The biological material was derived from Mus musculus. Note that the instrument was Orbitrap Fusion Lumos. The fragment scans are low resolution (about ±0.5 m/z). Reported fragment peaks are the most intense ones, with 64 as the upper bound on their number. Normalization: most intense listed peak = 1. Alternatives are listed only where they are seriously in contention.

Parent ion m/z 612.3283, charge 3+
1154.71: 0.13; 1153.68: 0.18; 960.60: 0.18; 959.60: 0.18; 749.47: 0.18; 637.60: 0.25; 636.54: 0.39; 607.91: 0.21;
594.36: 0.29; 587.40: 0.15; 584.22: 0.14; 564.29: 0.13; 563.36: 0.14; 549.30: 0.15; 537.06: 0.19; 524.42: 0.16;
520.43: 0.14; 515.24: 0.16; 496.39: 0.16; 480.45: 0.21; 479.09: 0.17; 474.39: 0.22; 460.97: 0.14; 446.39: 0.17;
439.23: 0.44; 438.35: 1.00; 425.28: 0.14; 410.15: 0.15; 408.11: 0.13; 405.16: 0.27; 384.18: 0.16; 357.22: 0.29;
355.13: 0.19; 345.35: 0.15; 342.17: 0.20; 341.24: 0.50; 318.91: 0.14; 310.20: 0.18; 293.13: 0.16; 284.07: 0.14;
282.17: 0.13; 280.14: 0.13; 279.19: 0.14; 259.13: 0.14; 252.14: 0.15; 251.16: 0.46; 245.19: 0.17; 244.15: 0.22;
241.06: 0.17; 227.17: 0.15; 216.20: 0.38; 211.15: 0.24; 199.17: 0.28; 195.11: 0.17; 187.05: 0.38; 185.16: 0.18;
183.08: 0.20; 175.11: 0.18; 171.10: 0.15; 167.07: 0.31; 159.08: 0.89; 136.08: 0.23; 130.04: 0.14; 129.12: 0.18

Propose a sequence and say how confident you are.
SVSQLPS(ph)PPLLPTPPPK (98%)

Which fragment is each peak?
  129.12 y1-H2O
  159.08 a2
  171.10 y3(2+)
  187.05 b2
  227.17 y2-NH3
  244.15 y2
  318.91 y6(2+)
  341.24 y3
  384.18 b4-H2O
  438.35 y4
  480.45 y9(2+)
  515.24 b5
  563.36 y11-H3PO4(2+)
  594.36 b6-H2O
  636.54 y6
  749.47 y7
  959.60 y9

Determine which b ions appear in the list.
b2 and b5.

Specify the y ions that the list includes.
y2, y3, y4, y6, y7 and y9.

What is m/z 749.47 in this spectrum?
m/z 749.47 represents y7, namely the last 7 residues (LPTPPPK), charge 1+.

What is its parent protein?
Phosphatase and actin regulator 3 (Phactr3, Q8BYK5), residues 223 to 239.